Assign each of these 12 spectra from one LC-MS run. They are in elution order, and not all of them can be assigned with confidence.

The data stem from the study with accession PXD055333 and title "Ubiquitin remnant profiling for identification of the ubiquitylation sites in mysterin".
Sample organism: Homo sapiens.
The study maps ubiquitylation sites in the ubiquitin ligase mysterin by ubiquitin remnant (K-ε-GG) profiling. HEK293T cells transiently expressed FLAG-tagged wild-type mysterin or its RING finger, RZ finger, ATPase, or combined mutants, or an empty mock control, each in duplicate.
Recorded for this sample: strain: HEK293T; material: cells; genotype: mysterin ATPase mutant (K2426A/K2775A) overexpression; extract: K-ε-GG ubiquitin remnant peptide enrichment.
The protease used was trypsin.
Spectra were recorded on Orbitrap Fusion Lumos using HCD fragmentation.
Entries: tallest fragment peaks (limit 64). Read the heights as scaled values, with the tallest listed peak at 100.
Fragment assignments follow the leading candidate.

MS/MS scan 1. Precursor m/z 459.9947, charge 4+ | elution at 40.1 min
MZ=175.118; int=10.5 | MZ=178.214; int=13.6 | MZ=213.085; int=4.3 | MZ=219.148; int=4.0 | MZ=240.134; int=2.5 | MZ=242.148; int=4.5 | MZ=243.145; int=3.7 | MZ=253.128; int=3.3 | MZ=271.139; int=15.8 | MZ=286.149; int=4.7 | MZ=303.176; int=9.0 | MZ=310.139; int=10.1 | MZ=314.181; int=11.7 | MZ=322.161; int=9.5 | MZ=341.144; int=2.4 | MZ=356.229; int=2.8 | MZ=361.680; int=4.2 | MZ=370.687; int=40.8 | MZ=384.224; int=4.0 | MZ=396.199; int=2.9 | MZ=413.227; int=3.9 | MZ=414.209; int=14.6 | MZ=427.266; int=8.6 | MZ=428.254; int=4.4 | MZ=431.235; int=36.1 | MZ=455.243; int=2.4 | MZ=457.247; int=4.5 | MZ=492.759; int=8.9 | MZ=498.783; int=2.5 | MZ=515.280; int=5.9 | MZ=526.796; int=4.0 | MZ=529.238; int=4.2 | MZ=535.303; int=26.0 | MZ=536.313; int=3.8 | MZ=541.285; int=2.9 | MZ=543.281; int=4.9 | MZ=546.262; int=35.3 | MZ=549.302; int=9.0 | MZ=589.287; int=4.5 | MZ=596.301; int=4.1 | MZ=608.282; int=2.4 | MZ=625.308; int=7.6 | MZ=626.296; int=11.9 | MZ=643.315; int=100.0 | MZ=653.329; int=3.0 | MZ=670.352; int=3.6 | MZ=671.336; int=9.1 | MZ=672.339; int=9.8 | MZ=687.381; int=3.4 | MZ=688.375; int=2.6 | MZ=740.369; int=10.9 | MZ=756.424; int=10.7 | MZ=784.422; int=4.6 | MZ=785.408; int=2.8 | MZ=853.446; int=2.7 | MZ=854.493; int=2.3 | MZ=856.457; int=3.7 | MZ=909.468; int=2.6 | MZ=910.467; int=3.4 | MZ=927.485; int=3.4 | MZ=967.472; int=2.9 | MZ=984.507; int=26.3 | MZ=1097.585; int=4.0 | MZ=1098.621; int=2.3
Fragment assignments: 175.118 y1, 213.085 internal PD, 242.148 internal IQ, 286.149 y2-NH3, 303.176 y2, 310.139 internal PPD, 314.181 b2, 322.161 y5++, 341.144 internal PDQ, 356.229 internal K[GG]I, 361.680 y6-H2O++, 370.687 y6++, 413.227 y3-H2O, 414.209 y3-NH3, 427.266 b3, 431.235 y3, 455.243 b7-H2O++, 492.759 b8++, 529.238 y4-NH3, 546.262 y4, 549.302 b9++, 625.308 y5-H2O, 626.296 y5-NH3, 643.315 y5, 653.329 b5-NH3, 670.352 b5, 740.369 y6, 853.446 y7, 909.468 b7-H2O, 910.467 y8, 927.485 b7, 967.472 b8-NH3, 984.507 b8, 1097.585 b9
Top hit: AK[GG]IQDKEGIPPDQQR
Confidence: 0.99

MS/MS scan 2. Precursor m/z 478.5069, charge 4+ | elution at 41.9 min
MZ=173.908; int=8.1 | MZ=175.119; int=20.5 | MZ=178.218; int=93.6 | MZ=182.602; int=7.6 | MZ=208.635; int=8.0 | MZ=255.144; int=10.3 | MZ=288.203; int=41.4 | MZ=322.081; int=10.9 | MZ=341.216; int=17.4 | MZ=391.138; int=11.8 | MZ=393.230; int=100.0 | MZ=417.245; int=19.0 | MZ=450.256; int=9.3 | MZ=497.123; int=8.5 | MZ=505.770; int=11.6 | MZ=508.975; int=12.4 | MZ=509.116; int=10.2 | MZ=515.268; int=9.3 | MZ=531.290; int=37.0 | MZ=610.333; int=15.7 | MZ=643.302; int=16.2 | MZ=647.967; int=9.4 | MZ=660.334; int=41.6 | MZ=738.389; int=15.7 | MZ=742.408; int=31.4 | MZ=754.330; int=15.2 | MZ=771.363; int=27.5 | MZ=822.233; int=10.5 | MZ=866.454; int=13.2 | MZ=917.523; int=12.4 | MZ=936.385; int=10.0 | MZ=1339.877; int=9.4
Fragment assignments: 175.119 y1, 255.144 b3-H2O, 288.203 y2, 341.216 internal VQL, 417.245 y3, 505.770 b9++, 515.268 y8++, 531.290 y4, 610.333 internal PGK[GG]NV, 643.302 y5-NH3, 660.334 y5, 738.389 internal PGK[GG]NVQ, 771.363 y6-NH3
Top hit: GSKPGK[GG]NVQLQENEIR
Confidence: 0.70
Other contenders: GSK[GG]PGKNVQLQENEIR (0.20)
Positional isomers that this scan does not fully resolve.

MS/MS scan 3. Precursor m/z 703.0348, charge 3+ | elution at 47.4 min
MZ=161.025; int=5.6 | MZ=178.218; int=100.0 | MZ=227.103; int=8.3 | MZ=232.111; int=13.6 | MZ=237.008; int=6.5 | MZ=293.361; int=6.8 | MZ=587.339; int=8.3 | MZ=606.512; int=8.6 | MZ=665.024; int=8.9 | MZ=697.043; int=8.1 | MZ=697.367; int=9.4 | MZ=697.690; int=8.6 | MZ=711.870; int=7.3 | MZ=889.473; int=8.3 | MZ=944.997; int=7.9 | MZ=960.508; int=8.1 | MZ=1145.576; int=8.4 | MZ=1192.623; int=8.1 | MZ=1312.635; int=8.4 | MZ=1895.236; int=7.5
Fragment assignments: 587.339 y5, 665.024 y17+++, 697.043 prec-H2O+++, 697.367 prec-NH3+++, 711.870 y13++, 889.473 y15++, 944.997 y16-NH3++, 1312.635 b11
Top hit: NSQK[GG]IDRLDGAHAPELTK
Confidence: 0.60

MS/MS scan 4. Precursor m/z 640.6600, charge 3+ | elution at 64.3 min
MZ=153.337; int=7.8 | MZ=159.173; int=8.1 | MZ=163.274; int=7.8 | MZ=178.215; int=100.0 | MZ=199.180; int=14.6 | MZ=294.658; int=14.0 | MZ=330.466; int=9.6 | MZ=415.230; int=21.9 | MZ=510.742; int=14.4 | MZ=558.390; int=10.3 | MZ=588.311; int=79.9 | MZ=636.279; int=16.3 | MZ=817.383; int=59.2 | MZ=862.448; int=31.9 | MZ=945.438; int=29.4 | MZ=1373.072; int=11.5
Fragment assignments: 199.180 a2, 294.658 y6++, 588.311 y6, 636.279 internal K[GG]DFM, 817.383 y9, 862.448 b6, 945.438 y10
Top hit: IIK[GG]DFMIQGGDPTGTGR
Confidence: 0.90

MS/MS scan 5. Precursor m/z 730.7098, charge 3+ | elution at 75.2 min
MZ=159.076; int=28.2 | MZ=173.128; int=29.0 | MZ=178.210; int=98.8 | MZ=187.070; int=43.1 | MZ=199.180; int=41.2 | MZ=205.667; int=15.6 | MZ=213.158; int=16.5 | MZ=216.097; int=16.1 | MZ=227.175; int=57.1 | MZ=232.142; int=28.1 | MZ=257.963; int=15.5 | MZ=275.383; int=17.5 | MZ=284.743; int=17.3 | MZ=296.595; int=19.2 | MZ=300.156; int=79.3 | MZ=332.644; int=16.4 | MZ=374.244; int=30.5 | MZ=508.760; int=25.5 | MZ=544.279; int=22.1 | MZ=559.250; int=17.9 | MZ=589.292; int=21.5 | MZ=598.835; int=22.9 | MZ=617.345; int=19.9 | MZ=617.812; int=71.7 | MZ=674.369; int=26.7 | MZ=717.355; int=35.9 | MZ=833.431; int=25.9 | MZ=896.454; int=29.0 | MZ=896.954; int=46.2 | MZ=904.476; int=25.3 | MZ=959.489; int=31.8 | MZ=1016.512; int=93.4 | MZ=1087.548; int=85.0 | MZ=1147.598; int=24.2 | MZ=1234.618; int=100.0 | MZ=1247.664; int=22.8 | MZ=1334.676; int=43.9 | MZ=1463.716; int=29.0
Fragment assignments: 159.076 a2, 187.070 b2, 216.097 internal SGA, 300.156 b3, 617.345 y5, 833.431 y7, 896.454 y16++, 896.954 y16++ iso1, 904.476 y8, 1247.664 y10, 1334.676 y11, 1463.716 y12
Top hit: DALVSGALESTK[GG]ASELDLEK
Confidence: 0.90

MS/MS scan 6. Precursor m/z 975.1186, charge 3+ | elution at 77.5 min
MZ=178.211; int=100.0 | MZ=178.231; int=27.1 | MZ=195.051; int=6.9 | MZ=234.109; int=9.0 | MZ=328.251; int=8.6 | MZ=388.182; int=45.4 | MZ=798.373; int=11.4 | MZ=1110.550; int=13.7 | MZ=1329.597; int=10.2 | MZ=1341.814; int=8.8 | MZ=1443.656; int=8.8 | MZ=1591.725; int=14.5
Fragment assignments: 234.109 y2, 388.182 y4, 798.373 b7, 1110.550 b10, 1443.656 b13
Top hit: RPSQAEEQALSMDFK[GG]TLTEGDSPGSQ
Confidence: 0.60

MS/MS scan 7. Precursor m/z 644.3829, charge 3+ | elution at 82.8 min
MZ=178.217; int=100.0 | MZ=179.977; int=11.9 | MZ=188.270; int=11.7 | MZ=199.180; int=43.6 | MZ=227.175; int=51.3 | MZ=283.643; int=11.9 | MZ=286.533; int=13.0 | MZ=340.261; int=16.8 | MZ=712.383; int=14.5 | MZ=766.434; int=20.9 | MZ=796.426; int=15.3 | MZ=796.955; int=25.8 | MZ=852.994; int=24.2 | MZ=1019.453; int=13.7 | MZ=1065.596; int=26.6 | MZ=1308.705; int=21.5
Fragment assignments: 199.180 a2, 227.175 b2, 340.261 b3, 766.434 y6, 852.994 y15++, 1065.596 y8, 1308.705 y11
Top hit: ILILGLDGAGK[GG]TTILYR
Confidence: 0.90

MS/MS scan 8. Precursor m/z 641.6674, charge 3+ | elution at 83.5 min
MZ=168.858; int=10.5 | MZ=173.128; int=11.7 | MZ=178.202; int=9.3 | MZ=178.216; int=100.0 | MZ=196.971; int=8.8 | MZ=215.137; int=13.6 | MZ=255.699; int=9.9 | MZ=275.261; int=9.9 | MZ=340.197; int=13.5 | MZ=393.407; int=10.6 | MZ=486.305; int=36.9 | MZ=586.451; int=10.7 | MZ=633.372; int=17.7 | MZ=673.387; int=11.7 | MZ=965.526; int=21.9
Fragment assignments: 215.137 b2, 486.305 y3, 633.372 y4, 965.526 y7
Top hit: ITSEAEDLVANFFPK[GG]K
Confidence: 0.85

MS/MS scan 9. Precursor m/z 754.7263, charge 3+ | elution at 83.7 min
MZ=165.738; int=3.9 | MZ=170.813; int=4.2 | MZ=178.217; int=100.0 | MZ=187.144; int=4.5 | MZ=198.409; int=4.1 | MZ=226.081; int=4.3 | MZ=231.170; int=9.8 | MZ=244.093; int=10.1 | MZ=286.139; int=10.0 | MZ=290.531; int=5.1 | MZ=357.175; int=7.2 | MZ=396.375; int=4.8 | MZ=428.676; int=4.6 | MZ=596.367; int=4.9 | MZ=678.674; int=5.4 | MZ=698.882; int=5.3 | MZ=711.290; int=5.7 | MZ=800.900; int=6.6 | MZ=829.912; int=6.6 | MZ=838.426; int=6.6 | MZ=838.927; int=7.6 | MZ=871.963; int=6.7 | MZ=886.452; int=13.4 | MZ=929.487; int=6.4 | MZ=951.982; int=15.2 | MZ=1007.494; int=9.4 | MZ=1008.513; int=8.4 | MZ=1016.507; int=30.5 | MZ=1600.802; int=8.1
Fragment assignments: 231.170 y2, 286.139 b3, 357.175 internal INE, 829.912 b15-NH3++, 838.426 b15++, 838.927 b15++ iso1, 871.963 y15++, 886.452 b16-NH3++, 951.982 b17++, 1007.494 b18-H2O++, 1016.507 b18++
Top hit: VGEFSGANK[GG]EKLEATINELV
Confidence: 0.45
Other contenders: VGEFSGANKEK[GG]LEATINELV (0.40)
Positional isomers that this scan does not fully resolve.

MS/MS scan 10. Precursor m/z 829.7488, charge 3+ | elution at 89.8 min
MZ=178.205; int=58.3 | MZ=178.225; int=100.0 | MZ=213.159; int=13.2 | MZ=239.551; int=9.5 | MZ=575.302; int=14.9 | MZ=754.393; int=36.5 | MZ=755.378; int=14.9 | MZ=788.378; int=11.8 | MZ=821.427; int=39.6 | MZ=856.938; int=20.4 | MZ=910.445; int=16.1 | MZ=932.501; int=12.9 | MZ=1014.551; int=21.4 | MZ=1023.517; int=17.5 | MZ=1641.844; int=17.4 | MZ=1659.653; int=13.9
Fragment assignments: 754.393 y6, 821.427 y13++, 856.938 y14++, 1014.551 y8, 1641.844 y13
Top hit: EAIEAFNAPNSSK[GG]FIFMLSTR
Confidence: 0.60

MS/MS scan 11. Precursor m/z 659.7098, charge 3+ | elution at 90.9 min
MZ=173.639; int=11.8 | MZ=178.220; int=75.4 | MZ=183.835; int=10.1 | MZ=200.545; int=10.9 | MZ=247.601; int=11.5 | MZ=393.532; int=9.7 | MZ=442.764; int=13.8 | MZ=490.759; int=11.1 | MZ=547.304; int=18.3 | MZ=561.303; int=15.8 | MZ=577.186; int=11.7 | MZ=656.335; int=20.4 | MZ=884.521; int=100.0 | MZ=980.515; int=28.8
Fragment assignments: 442.764 y8++, 490.759 b9++, 547.304 b10++, 561.303 y5, 656.335 b6, 884.521 y8, 980.515 b9
Top hit: K[GG]EGGLGPLNIPLLADVTR
Confidence: 0.60

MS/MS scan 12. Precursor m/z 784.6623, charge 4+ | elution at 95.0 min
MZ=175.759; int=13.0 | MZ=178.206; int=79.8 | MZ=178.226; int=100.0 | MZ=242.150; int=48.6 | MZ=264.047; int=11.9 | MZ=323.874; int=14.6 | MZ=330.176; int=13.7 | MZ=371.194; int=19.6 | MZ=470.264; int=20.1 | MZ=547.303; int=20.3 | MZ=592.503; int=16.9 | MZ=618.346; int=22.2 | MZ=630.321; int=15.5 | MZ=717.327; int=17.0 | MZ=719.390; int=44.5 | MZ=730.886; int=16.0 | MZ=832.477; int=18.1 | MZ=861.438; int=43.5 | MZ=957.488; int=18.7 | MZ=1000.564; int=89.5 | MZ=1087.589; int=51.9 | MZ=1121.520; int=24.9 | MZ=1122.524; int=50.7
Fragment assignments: 242.150 b2, 330.176 internal K[GG]S, 371.194 b3, 470.264 b4, 547.303 y5, 618.346 y6, 719.390 y7, 730.886 y13++, 832.477 y8, 861.438 b7, 957.488 b8-NH3, 1000.564 y10, 1087.589 y11
Top hit: LQEVLDYLTNSASLQMK[GG]SPAITATLEGK
Confidence: 0.90